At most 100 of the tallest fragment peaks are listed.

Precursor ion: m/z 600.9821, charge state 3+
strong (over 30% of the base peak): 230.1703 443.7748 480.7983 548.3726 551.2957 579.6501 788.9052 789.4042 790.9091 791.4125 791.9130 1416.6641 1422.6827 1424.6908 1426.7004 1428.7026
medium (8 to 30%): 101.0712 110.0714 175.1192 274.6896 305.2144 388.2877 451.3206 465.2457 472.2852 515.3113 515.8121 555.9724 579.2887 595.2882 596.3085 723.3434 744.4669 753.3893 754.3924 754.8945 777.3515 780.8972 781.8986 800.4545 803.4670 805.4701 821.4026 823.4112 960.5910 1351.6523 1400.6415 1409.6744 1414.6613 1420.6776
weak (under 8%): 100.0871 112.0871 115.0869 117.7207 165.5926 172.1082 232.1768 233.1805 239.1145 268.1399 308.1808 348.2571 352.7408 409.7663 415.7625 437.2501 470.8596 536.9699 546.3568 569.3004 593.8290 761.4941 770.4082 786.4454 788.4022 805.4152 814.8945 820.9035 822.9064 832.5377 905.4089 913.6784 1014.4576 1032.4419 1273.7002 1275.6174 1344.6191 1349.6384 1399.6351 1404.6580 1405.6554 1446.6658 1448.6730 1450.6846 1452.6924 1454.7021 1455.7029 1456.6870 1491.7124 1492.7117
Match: [+304.2071]-C[+57.0215]NM[+15.9949]DQAGRPK[+304.2071]
Estimated confidence: 99%
Molecular formula: C61[13C]14H127N19[15N]4O23S2
Cleavages seen: 8 of 9
Protein match: DNA replication licensing factor MCM5 (Mcm5, P49718)
Position in protein: 197-206
Taxon: Mus musculus
Neutral mass: 1799.924 Da
Order not shown by the fragments: M3-D4
Assigned peaks: {"101.0712": "immonium Q", "112.0871": "immonium R-NH3", "274.6896": "y2++", "305.2144": "cleaved tag", "352.7408": "y3++", "437.2501": "a1", "451.3206": "y1", "465.2457": "b1", "472.2852": "y6-NH3++", "480.7983": "y6++", "548.3726": "y2", "551.2957": "a2", "579.2887": "b2", "579.6501": "parent-CH4SO+++", "744.4669": "y4-NH3", "761.4941": "y4", "777.3515": "b4-CH4SO", "832.5377": "y5", "905.4089": "b5-CH4SO", "960.5910": "y6"}

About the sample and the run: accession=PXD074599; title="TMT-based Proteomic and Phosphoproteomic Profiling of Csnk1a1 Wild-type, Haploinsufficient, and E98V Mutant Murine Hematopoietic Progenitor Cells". The material is from Mus musculus. Sample conditions: material: hematopoietic progenitor cells; extract: total proteome; mixed genotypes: Csnk1a1 wild type, heterozygous floxed, haploinsufficient, E98V mutant; fraction: 28. The proteins were cleaved with trypsin. Instrument: Orbitrap Exploris 480, HCD.